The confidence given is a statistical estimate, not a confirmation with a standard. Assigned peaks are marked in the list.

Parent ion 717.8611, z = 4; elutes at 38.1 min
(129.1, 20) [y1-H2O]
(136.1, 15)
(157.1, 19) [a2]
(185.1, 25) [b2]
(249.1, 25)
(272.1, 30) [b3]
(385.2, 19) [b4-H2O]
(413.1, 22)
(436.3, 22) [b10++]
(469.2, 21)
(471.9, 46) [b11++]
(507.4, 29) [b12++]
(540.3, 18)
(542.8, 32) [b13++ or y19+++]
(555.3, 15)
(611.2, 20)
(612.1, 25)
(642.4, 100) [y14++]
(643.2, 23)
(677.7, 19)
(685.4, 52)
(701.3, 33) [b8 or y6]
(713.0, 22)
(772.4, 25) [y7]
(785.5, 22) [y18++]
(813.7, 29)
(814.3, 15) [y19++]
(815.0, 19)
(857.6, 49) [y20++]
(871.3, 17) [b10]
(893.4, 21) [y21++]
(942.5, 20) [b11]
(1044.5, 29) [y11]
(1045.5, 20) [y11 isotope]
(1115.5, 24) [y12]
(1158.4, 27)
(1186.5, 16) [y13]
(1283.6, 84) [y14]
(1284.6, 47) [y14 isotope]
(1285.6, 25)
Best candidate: LASMPSGGAVAAAASGGSAAPAAGGSAAPAEEKK
Chance of being right: 0.90
Calculated monoisotopic mass: 2867.4083 Da
Matched intensity: 67%
From protein: Large ribosomal subunit protein P2 (rplp2.L, Q0IHG1)
Residues: 62-95
Taxon: Xenopus laevis

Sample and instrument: Sample: Xenopus laevis. Experimental condition: material: egg extract; extract: biotinylated H3.3 N-terminal tail peptide pull-down, streptavidin beads. Digestion protease: trypsin. These are HCD spectra acquired on Orbitrap Fusion. Fragments were measured at unit resolution, so match them within 0.5 m/z.